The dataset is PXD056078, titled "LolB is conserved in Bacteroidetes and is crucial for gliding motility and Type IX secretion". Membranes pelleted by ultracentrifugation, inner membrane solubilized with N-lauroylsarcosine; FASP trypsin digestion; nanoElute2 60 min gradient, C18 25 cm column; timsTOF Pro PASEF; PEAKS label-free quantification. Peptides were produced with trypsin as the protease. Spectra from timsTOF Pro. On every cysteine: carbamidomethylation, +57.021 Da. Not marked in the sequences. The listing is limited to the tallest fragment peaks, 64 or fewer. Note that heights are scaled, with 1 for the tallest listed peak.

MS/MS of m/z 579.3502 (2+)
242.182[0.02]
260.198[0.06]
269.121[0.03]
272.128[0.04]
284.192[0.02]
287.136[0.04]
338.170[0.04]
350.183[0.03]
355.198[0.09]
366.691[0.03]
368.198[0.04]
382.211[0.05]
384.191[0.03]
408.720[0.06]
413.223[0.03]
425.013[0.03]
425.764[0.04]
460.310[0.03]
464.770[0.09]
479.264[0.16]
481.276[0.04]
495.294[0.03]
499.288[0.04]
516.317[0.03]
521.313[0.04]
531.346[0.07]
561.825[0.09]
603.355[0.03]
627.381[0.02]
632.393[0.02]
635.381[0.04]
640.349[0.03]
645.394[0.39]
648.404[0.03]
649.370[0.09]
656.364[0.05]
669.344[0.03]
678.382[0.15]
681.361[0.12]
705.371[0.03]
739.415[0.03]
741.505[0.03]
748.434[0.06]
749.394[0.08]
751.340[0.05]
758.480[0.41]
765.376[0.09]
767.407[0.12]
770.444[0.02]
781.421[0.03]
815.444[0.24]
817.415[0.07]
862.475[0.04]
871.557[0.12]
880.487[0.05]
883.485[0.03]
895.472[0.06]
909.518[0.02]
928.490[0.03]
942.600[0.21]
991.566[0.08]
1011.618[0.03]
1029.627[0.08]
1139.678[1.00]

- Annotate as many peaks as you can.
  y7 = 758.480, y6 = 645.394, y9 = 942.600, b8-H2O = 767.407, b7-NH3 = 681.361, y8 = 871.557, y10 = 1029.627, y5 = 531.346, y2 = 260.198, b4-H2O = 382.211, b9-H2O = 880.487, b3 = 287.136, y4 = 460.310, y10-H2O = 1011.618, b5-H2O = 495.294, b3-H2O = 269.121, y6-H2O = 627.381

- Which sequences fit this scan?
  - QSALLNASILK 0.99

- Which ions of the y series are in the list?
  y2, y4, y5, y6, y7, y8, y9 and y10.

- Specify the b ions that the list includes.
  b3.

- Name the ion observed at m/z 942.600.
  The signal at m/z 942.600 is annotated y9: the last 9 residues (ALLNASILK), charge 1+.

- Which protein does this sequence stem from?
  Succinate dehydrogenase / fumarate reductase cytochrome b subunit (SAMN05444388_109142, A0A1M5S6T2), residues 3 to 13; number of other genes with the same peptide: 1.